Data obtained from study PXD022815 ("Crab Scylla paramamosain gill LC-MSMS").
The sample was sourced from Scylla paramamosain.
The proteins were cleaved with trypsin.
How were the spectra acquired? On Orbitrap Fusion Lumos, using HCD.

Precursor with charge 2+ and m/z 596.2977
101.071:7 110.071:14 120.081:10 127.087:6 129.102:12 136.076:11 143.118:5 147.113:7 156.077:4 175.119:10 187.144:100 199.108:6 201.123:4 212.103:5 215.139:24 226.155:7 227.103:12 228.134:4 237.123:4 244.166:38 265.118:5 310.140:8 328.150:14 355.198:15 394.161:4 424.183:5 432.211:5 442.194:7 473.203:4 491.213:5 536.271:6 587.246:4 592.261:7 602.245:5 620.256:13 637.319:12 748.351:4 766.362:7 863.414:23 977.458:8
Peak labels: [(147.113, "y1"), (244.166, "y2"), (536.271, "y4"), (637.319, "y5"), (766.362, "y6"), (863.414, "y7"), (432.211, "y7++"), (977.458, "y8"), (215.139, "b2"), (129.102, "y1-H2O"), (226.155, "y2-H2O"), (355.198, "y3-H2O"), (748.351, "y6-H2O"), (187.144, "a2"), (199.108, "internal-PE-CO"), (212.103, "internal-NP"), (227.103, "internal-PE"), (228.134, "internal-LN"), (237.123, "internal-TY-CO"), (265.118, "internal-TY"), (310.140, "internal-PET-H2O"), (328.150, "internal-PET"), (394.161, "internal-ETY"), (442.194, "internal-NPET"), (491.213, "internal-PETY"), (620.256, "internal-PETYE"), (136.076, "immonium Y")]
Ranked matches: {"TLNPETYEPK": 0.99}
Error: -0.9 ppm | Bond coverage: 7 of 9 | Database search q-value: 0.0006 | Taxon: Scylla paramamosain